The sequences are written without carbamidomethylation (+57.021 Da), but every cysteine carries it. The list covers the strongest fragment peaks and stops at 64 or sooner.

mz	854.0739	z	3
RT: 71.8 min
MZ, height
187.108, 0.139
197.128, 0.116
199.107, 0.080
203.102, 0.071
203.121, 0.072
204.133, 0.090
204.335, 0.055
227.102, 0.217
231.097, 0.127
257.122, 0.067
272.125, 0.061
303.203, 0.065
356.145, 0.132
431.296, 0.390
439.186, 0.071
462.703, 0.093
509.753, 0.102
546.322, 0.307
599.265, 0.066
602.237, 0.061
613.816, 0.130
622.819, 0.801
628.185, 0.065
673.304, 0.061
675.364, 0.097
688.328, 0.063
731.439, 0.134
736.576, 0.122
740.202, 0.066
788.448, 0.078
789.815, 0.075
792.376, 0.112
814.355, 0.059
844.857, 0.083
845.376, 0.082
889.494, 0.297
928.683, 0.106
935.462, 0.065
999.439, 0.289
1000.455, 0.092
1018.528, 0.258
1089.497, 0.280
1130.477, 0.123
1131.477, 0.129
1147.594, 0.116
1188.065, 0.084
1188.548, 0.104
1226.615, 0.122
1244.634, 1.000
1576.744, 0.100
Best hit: SVPVDSAEAQSGGMPEETLEN(+0.98)GKVK
Posterior probability: 90%
PTMs: deamidation on N21
Calculated monoisotopic mass: 2559.2010 Da
Backbone bonds with an ion: 10 of 24
From protein: ATP-dependent RNA helicase DDX18 (Ddx18, Q8K363)
Species: Mus musculus
Peak assignments: 431.30 [y4], 546.32 [y5], 675.36 [y6], 788.45 [y7], 889.49 [y8], 1018.53 [y9], 1244.63 [y11], 622.82 [y11^2], 1576.74 [y15], 1089.50 [y21^2], 187.11 [b2], 1226.62 [y11-H2O], 613.82 [y11-H2O^2], 197.13 [internal VP], 199.11 [internal PE-CO], 203.10 [internal ET-CO], 227.10 [internal PE], 231.10 [internal ET], 272.13 [internal AEA], 356.15 [internal PEE], 599.27 [internal PVDSAE]

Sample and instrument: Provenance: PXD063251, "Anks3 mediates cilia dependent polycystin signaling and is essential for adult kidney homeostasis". Organism of origin: Mus musculus. Recorded for this sample: strain: Pkd1 flox/flox; Pax8rtTA; TetOCre; material: primary kidney cell culture; extract: anti-Anks3 immunoprecipitate, 75 kDa gel band. Digestion protease: trypsin. MS/MS acquired on Q Exactive Plus.